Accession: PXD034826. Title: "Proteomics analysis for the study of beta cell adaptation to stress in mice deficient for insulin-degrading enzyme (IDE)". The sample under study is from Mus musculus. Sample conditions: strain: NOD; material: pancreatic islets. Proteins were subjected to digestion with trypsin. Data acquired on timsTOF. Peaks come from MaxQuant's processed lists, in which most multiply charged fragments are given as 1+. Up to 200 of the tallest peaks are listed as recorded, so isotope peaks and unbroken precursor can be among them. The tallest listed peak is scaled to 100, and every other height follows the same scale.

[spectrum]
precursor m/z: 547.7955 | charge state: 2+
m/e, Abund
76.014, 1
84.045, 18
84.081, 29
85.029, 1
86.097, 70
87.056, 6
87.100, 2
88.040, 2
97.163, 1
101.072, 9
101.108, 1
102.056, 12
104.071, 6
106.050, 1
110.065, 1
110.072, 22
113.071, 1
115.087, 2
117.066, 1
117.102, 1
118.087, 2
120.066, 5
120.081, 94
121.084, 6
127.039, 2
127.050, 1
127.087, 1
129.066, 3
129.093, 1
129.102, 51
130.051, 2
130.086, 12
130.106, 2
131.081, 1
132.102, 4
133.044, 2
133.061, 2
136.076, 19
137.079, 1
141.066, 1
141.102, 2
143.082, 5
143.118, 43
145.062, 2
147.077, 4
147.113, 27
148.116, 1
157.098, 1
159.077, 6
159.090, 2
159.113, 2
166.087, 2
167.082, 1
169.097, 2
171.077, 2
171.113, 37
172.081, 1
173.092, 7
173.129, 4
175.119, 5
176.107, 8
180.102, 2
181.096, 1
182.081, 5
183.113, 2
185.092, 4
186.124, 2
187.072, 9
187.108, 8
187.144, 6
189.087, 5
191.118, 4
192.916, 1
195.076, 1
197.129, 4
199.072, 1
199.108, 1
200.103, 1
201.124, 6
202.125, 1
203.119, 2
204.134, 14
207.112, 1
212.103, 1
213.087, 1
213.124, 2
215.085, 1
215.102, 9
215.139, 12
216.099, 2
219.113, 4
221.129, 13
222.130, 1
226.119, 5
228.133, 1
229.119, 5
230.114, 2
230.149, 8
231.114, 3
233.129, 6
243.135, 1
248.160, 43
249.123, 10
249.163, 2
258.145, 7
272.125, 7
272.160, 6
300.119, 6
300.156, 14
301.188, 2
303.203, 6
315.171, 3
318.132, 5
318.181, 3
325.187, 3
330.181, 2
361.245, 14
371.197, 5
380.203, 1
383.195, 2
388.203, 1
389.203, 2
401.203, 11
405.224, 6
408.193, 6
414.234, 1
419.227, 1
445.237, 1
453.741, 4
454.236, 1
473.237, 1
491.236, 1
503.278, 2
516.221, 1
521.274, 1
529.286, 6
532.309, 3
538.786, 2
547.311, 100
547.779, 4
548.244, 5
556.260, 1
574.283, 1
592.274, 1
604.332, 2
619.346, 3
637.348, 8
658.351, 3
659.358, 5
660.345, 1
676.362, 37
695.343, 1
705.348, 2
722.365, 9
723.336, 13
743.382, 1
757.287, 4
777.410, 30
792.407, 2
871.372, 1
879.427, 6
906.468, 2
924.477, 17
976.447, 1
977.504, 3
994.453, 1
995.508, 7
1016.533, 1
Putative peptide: VAFTGSTQVGK
Estimated confidence: very strong
Modified residues: none; Calculated monoisotopic mass: 1093.5768 Da; Precursor error: -0.3 ppm; Bond coverage: 9 of 10; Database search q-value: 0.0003; Protein: Aldehyde dehydrogenase 1A1 (Aldh1a1, P24549); Organism: Mus musculus; Measured neutral mass: 1093.576 Da; Order not fixed by the main ion series: T7-Q8
Fragment ions: 84.045: Q-NH3 immonium, 84.081: K-NH3 immonium, 101.072: Q immonium, 101.108: K immonium, 120.081: F immonium, 121.084: F immonium isotope, 129.102: y1-H2O, 130.086: y1-NH3, 130.106: y1-H2O isotope, 143.118: a2, 147.113: y1, 148.116: y1 isotope, 171.113: b2, 186.124: y2-H2O, 187.108: y2-NH3, 204.134: y2, 258.145: y5-NH3(2+), 303.203: y3, 318.181: b3, 380.203: y8-H2O(2+), 414.234: y4-NH3, 419.227: b4, 453.741: y9-H2O(2+), 532.309: y5, 538.786: precursor-H2O(2+), 619.346: y6, 658.351: y7-H2O, 676.362: y7, 777.410: y8, 906.468: y9-H2O, 924.477: y9, 977.504: y10-H2O, 995.508: y10